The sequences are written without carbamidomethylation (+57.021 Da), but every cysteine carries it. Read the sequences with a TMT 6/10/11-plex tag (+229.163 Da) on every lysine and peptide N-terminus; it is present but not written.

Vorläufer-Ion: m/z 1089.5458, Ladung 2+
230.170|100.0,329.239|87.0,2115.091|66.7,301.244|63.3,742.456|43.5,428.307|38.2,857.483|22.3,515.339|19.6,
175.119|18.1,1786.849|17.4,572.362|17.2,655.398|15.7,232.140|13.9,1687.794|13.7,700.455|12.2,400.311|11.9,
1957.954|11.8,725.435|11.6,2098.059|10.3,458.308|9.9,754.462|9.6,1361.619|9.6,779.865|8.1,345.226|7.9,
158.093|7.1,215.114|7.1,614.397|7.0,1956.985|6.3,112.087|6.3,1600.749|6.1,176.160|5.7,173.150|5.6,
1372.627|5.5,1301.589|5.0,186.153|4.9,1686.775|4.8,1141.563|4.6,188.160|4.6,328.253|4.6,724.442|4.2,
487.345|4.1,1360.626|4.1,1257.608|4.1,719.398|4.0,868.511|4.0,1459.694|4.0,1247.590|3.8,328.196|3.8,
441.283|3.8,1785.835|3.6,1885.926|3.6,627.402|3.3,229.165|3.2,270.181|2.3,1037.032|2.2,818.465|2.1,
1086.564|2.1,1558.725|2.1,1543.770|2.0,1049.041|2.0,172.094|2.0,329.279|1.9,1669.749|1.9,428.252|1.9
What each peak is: 175.119 is y1 +R, 232.140 is y2 +G, 345.226 is y3 +L, 458.308 is y4 +L, 614.397 is y6 +GV, 742.456 is y7 +Q, 857.483 is y8 +D, 1360.626 is y12, 1459.694 is y13 +V, 329.239 is b1 +V, 428.307 is b2 +V, 515.339 is b3 +S, 572.362 is b4 +G, 719.398 is b5 +M[Oxidation], 818.465 is b6 +V, 158.093 is y1-NH3, 215.114 is y2-NH3, 328.196 is y3-NH3, 441.283 is y4-NH3, 725.435 is y7-NH3, 1686.775 is y16-CH4SO, 655.398 is b5-CH4SO, 754.462 is b6-CH4SO, 868.511 is b7-CH4SO, 1257.608 is b10-CH4SO, 1372.627 is b11-CH4SO, 301.244 is a1, 400.311 is a2, 487.345 is a3, 270.181 is internal GVL, 112.087 is imm(R-NH3), 230.170 is whole tag
Sequence: VVSGM[Oxidation]VNCNDDQGVLLGR
Certainty: 99%
Alternative assignments: nothing close
Mods: oxidation on M5; Share of listed intensity explained: 70%; Backbone bonds with an ion: 13 of 17; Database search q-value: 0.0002; Source protein: Protein-glutamine gamma-glutamyltransferase 2 (TGM2, P21980); Observed mass: 2177.077 Da

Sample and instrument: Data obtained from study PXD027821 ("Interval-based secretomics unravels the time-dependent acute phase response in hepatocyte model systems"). Sample source (organism): Homo sapiens. Sample details: material: secretome (cell culture supernatant). Digestion protease: trypsin. Instrument: Q Exactive.